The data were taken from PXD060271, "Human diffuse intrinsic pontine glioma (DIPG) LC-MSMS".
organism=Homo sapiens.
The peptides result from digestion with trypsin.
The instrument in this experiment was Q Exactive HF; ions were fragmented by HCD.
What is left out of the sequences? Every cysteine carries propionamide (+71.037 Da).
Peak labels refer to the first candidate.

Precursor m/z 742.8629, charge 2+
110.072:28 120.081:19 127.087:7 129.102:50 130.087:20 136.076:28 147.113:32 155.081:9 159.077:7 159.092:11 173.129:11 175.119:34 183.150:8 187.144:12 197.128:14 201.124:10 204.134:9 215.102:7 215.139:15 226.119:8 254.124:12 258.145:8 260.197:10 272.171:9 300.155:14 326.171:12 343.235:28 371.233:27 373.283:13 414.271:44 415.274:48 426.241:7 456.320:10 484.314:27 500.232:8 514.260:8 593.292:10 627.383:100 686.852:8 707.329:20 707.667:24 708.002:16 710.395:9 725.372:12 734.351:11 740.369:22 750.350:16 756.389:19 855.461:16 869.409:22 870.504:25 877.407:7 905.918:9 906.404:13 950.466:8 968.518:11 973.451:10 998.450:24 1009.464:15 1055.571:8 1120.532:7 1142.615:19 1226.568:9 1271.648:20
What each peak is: no ion series assigned
Likeliest peptide: no reliable match
Measured neutral mass: 1483.711 Da